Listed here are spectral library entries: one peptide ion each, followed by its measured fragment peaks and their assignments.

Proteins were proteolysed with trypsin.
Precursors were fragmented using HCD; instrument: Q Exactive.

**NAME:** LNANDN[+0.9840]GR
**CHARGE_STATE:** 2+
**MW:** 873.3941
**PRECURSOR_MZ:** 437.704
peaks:
• 110.751 (5)
• 112.088 (5) [imm. R-NH3]
• 120.081 (21)
• 129.103 (15)
• 130.086 (10)
• 136.076 (14)
• 136.252 (6)
• 147.113 (21)
• 158.093 (22) [y1-NH3]
• 175.119 (100) [y1]
• 183.113 (24)
• 200.140 (7) [a2]
• 210.026 (25)
• 211.108 (13) [b2-NH3]
• 212.041 (8)
• 228.135 (21) [b2]
• 232.141 (69) [y2]
• 234.145 (15)
• 273.120 (17)
• 294.181 (8)
• 301.161 (10)
• 329.161 (6)
• 330.138 (6) [y3-NH3]
• 347.167 (33) [y3]
• 420.187 (11)
• 462.196 (13) [y4]
• 498.641 (5)
• 576.237 (23) [y5]
• 647.275 (48) [y6]
• 727.266 (7)
• 744.296 (17) [y7-NH3]
• 761.322 (32) [y7]
• 762.297 (6)
Reliability: 99%

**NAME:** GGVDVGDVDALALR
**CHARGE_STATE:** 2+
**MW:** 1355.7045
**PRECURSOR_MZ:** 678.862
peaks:
• 118.459 (8)
• 128.259 (9)
• 136.451 (11)
• 175.120 (15) [y1]
• 176.812 (9)
• 178.054 (30)
• 183.150 (15)
• 187.108 (12)
• 197.405 (9)
• 210.025 (100)
• 211.145 (13)
• 212.020 (16)
• 215.102 (10)
• 263.505 (10)
• 329.145 (33) [b4]
• 380.130 (13)
• 543.357 (21) [y5]
• 658.388 (22) [y6]
• 848.526 (17)
• 849.521 (25)
• 872.478 (10) [y8]
• 915.493 (20)
• 929.506 (71) [y9]
• 930.498 (17)
• 1028.576 (25) [y10]
• 1125.618 (15)
• 1143.598 (15) [y11]
• 1365.864 (12)
Reliability: 85%
Also possible: GGVDVGDVDALAIR (prob. 15%)

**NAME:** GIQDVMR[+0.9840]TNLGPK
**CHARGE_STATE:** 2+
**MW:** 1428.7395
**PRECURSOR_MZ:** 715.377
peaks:
• 101.071 (64) [imm. Q]
• 143.118 (100) [a2]
• 171.113 (38) [b2]
• 178.053 (57)
• 210.026 (18)
• 216.099 (12) [internal TN]
• 226.082 (10)
• 227.066 (15)
• 244.093 (73) [internal QD]
• 244.166 (26) [y2]
• 276.020 (15)
• 299.173 (21) [b3]
• 301.187 (52) [y3]
• 326.135 (15)
• 343.161 (15) [internal QDV]
• 381.179 (10)
• 414.199 (38) [b4]
• 414.271 (19) [y4]
• 468.246 (11)
• 485.273 (16) [a5]
• 513.271 (18) [b5]
• 528.313 (24) [y5]
• 599.817 (33)
• 608.818 (11)
• 612.805 (15)
• 629.362 (92) [y6]
• 743.439 (16)
• 769.421 (38) [y7-NH3]
• 786.449 (31) [y7]
• 874.483 (55)
• 900.463 (54) [y8-NH3]
• 917.487 (69) [y8]
• 973.547 (19)
• 999.519 (21)
• 1016.551 (23) [y9]
• 1088.578 (45)
• 1089.566 (16)
• 1114.557 (34) [y10-NH3]
• 1131.566 (25)
• 1242.599 (10)
Reliability: 90%